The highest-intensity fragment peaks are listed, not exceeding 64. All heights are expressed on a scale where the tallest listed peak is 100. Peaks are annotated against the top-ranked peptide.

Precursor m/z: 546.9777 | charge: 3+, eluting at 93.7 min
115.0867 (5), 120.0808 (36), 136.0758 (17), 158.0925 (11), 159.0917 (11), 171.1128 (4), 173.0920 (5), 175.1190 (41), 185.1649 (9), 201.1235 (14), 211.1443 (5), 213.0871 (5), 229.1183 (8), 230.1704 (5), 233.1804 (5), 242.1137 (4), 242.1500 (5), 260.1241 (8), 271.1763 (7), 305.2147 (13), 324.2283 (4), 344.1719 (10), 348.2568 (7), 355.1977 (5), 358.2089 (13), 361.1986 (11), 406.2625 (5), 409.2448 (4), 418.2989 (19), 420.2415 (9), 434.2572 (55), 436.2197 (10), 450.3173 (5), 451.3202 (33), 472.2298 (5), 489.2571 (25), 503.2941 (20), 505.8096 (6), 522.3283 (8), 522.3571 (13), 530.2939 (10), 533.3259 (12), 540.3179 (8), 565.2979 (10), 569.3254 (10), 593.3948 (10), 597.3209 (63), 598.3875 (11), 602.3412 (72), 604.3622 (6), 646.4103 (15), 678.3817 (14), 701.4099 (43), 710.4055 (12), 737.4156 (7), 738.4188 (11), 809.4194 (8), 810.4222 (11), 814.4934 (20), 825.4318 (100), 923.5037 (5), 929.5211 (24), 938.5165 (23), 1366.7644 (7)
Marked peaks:
y1 +R	175.12
y2 +W	361.20
y3 +Q	489.26
y4 +I	602.34
y5 +V	701.41
y6 +L	814.49
y7 +D	929.52
b1 +[TMTpro]-E	434.26
b2 +Y	597.32
b3 +I	710.41
b4 +D	825.43
b5 +L	938.52
y1-NH3	158.09
y2-NH3	344.17
y3-NH3	472.23
a1	406.26
a2	569.33
internal ID-CO	201.12
internal ID	229.12
internal IQ	242.15
imm Y	136.08
imm W	159.09
cleaved tag	305.21
Proposed peptide: [TMTpro]-EYIDLVIQWR (0.99)
Modified residues: a TMTpro tag on the N-terminus | Elemental formula: C71[13C]7H120N16[15N]2O20 | Theoretical neutral mass: 1637.9102 Da | Share of listed intensity explained: 60% | Protein: HECT-type E3 ubiquitin transferase (Nedd4l, A0A0G2JUY1) | Location: 1052-1061 | Taxon: Rattus norvegicus | Neutral mass: 1637.911 Da

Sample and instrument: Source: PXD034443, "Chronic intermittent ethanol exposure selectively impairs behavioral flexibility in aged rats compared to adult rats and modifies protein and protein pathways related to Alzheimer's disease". This sample is of Rattus norvegicus origin. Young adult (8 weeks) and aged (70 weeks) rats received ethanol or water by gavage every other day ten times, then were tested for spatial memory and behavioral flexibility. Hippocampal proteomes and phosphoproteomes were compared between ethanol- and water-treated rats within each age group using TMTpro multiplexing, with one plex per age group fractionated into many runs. Experimental condition: material: hippocampus; time: aged (70 weeks old at start); tmt mix: ethanol gavage and water gavage rats; fraction: 8. The digestion used trypsin. Instrument: Q Exactive HF.